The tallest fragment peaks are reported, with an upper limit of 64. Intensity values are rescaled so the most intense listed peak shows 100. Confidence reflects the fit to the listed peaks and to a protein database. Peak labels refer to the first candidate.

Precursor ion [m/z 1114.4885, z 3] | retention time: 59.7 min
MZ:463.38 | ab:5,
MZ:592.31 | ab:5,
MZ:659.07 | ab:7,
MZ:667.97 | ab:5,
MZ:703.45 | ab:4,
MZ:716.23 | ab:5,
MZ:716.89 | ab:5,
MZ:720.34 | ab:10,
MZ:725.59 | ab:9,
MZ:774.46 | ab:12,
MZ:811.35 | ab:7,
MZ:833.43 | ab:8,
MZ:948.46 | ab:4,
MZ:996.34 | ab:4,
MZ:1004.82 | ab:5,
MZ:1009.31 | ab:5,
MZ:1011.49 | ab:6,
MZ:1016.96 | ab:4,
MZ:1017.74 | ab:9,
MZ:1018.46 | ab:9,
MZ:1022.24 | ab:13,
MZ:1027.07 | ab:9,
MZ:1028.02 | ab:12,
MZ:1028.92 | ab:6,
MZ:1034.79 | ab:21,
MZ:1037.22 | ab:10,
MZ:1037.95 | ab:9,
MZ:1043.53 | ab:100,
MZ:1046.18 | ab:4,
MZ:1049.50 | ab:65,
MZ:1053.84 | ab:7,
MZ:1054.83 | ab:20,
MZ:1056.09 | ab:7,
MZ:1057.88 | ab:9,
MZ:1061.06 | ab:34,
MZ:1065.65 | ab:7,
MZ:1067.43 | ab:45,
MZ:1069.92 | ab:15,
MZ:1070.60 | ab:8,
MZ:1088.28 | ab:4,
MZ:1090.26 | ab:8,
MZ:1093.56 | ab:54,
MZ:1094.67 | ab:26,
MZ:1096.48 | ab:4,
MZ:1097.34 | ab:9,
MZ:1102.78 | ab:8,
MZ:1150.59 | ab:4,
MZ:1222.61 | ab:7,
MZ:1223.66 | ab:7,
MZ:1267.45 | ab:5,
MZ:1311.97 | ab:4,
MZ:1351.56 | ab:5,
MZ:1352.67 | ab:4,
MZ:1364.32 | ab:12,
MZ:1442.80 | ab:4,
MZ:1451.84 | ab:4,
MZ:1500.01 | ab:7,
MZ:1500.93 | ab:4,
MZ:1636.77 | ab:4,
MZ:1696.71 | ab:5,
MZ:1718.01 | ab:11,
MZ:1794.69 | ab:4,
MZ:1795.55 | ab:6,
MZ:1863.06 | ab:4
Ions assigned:
m/z 463.38: y2 +SK[TMT6plex]
m/z 592.31: y3 +E
m/z 720.34: y4 +Q
m/z 833.43: y5 +L
m/z 1093.56: y7 +PY
m/z 1222.61: y8 +E
m/z 1351.56: y9 +E
m/z 1794.69: y12 +S[Phospho]EM[Oxidation]
m/z 1096.48: y15²⁺ +T[Phospho]TD
m/z 1451.84: y21²⁺
m/z 1500.01: y22²⁺ +P
m/z 811.35: b5
m/z 948.46: b6 +H
m/z 1049.50: b7 +T
m/z 1150.59: b8 +T
m/z 716.89: b10²⁺ +T[Phospho]T
m/z 774.46: b11²⁺ +D
m/z 703.45: y4-NH3
m/z 667.97: b10-H3PO4²⁺
m/z 725.59: b11-H3PO4²⁺
m/z 1011.49: b15-H3PO4²⁺
m/z 1094.67: y7 M+1
m/z 1352.67: y9 M+1
Best match: [TMT6plex]-LPQQDHTTT[Phospho]TDS[Phospho]EM[Oxidation]EEPYLQESK[TMT6plex] (50%) or [TMT6plex]-LPQQDHTTTT[Phospho]DS[Phospho]EM[Oxidation]EEPYLQESK[TMT6plex] (30%) or [TMT6plex]-LPQQDHT[Phospho]TTTDS[Phospho]EM[Oxidation]EEPYLQESK[TMT6plex] (10%) or [TMT6plex]-LPQQDHTT[Phospho]TTDS[Phospho]EM[Oxidation]EEPYLQESK[TMT6plex] (10%)
Same sequence; the site is what is uncertain.
Taxon: Homo sapiens
Observed mass: 3340.444 Da

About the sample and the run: The material is from Homo sapiens. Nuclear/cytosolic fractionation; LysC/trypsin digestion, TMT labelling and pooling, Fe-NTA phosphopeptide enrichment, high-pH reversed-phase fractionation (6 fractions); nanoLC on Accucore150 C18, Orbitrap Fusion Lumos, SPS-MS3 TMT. Conditions of this sample: strain: HEK293T; material: cells; extract: phosphopeptide enrichment (Fe-NTA); fraction: 4. Digest: trypsin. Mass spectrometer Orbitrap Fusion Lumos, fragmentation CID. Fragment masses are of low resolution, good to about 0.5 m/z.